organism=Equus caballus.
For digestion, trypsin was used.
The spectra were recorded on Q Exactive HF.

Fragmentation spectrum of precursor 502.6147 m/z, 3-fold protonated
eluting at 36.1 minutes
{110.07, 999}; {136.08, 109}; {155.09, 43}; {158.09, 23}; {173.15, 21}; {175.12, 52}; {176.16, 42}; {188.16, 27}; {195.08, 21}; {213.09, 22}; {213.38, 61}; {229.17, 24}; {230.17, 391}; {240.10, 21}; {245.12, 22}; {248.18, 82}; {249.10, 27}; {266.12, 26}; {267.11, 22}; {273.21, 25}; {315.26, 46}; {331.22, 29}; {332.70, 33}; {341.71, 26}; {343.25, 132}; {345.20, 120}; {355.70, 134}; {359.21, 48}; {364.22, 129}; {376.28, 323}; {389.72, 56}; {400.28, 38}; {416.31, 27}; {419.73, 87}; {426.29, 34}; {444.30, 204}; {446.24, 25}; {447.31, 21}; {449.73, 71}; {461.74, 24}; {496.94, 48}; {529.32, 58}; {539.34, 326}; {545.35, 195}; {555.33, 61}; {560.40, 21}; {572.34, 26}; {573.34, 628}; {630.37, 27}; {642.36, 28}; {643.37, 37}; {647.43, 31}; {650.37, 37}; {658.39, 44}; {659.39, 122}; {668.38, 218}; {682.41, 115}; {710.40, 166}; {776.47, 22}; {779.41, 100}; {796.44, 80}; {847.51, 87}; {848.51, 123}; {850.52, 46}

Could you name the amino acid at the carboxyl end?
Lysine, symbol K.

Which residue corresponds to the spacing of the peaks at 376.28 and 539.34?
The gap comes to 163.06. The residue that fits is tyrosine (Y), residue mass 163.06.

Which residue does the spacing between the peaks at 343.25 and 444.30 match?
The distance between the peaks is 101.05, which fits the residue mass of threonine (T), 101.05.

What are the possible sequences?
[TMT6plex]-LTEHQEYK[TMT6plex] - firm, 99%

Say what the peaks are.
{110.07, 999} H immonium; {136.08, 109} Y immonium; {155.09, 43} ?; {158.09, 23} ?; {173.15, 21} ?; {175.12, 52} ?; {176.16, 42} ?; {188.16, 27} ?; {195.08, 21} ?; {213.09, 22} ?; {213.38, 61} ?; {229.17, 24} ?; {230.17, 391} intact tag; {240.10, 21} ?; {245.12, 22} ?; {248.18, 82} ?; {249.10, 27} internal EH-H2O; {266.12, 26} internal HQ; {267.11, 22} internal EH; {273.21, 25} ?; {315.26, 46} a1; {331.22, 29} ?; {332.70, 33} ?; {341.71, 26} ?; {343.25, 132} b1; {345.20, 120} ?; {355.70, 134} b4^2+; {359.21, 48} ?; {364.22, 129} ?; {376.28, 323} y1; {389.72, 56} y4-H2O^2+; {400.28, 38} ?; {416.31, 27} a2; {419.73, 87} b5^2+; {426.29, 34} b2-H2O; {444.30, 204} b2; {446.24, 25} ?; {447.31, 21} ?; {449.73, 71} ?; {461.74, 24} ?; {496.94, 48} precursor-NH3^3+; {529.32, 58} ?; {539.34, 326} y2; {545.35, 195} a3; {555.33, 61} b3-H2O; {560.40, 21} ?; {572.34, 26} ?; {573.34, 628} b3; {630.37, 27} ?; {642.36, 28} ?; {643.37, 37} ?; {647.43, 31} ?; {650.37, 37} y3-H2O; {658.39, 44} ?; {659.39, 122} ?; {668.38, 218} y3; {682.41, 115} a4; {710.40, 166} b4; {776.47, 22} ?; {779.41, 100} y4-NH3; {796.44, 80} y4; {847.51, 87} ?; {848.51, 123} ?; {850.52, 46} ?

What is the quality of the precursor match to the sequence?
The mass error is -4.6 ppm, as the calculated m/z is 502.6170.

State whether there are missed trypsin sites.
It has none.

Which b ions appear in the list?
b1, b2, b3, b4 and b5.